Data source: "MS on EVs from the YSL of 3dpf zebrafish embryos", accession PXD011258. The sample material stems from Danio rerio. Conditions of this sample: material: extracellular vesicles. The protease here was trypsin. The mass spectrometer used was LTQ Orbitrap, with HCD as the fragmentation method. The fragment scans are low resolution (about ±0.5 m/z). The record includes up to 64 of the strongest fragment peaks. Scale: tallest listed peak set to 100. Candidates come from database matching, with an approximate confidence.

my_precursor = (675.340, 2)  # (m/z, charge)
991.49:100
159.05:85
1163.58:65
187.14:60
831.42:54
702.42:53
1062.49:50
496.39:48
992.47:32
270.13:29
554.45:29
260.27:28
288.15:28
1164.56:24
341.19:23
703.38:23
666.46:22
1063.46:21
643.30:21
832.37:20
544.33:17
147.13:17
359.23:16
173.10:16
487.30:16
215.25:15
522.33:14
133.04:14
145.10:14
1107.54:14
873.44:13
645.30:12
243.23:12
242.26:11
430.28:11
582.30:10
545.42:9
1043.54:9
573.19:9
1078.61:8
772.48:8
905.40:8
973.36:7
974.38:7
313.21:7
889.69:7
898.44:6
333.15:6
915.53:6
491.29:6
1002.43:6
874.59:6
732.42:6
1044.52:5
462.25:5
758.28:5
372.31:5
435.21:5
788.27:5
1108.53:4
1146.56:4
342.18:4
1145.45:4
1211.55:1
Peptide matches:
#1 SVTAC[Carbamidomethyl]EGTNAVLK, secure
Molecular formula: C55H96N16O21S
Protein's organism: Danio rerio
Observed mass: 1348.665 Da
Order taken from the database: S1-V2, A10-V11
Ions assigned:
ion	m/z
y1	147.13
a2	159.05
b2	187.14
y2-H2O	242.26
y2-NH3	243.23
y2	260.27
b3-H2O	270.13
b3	288.15
b4-H2O	341.19
b4 or y3	359.23
y4	430.28
y9-H2O^2	487.30
a5	491.29
y9^2	496.39
y5	544.33
y11^2	582.30
y6	645.30
precursor-H2O^2	666.46
y7	702.42
y7 isotope	703.38
b8-H2O	788.27
y8	831.42
y8 isotope	832.37
b10-H2O	973.36
y9	991.49
y9 isotope	992.47
y10	1062.49
y10 isotope	1063.46
y11-H2O	1145.45
y11-NH3	1146.56
y11	1163.58
y11 isotope	1164.56